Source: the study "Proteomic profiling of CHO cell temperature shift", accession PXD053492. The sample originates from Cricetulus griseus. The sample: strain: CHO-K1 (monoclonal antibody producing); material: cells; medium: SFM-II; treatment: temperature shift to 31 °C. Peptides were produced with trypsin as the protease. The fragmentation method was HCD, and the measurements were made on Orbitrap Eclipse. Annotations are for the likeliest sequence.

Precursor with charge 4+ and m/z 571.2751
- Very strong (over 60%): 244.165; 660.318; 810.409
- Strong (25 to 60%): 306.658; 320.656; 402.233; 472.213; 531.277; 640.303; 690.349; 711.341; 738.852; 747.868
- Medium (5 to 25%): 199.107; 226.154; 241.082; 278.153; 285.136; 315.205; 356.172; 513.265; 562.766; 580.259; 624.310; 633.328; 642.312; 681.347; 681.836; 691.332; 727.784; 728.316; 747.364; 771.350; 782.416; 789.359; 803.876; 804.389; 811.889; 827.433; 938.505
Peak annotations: 244.17 -> y_2 | 315.21 -> y_3 | 402.23 -> y_4 | 531.28 -> y_5 | 660.32 -> y_6 | 789.36 -> y_7 | 472.21 -> b_4 | 285.14 -> b_5++ | 640.30 -> b_6 | 320.66 -> b_6++ | 711.34 -> b_7 | 356.17 -> b_7++ | 810.41 -> b_8 | 938.51 -> b_9 | 633.33 -> b_12++ | 690.35 -> b_13++ | 747.36 -> b_14++ | 811.89 -> b_15++ | 226.15 -> y_2-H2O | 513.27 -> y_5-H2O | 642.31 -> y_6-H2O | 771.35 -> y_7-H2O | 681.35 -> b_13-H2O++ | 681.84 -> b_13-NH3++ | 738.85 -> b_14-NH3++ | 782.42 -> a_8 | 199.11 -> PT internal | 747.87 -> b_14++ M+1
Hits:
* ADREPAAVKPTENNEEESAPK, probability 0.99
Modified residues: none
Formula: C94H152N28O38
Precursor error: -4.8 ppm
Matched intensity: 84%
Source protein: Eukaryotic translation initiation factor 5B (Eif5b, A0A8C2LV21)
Residues: 74-94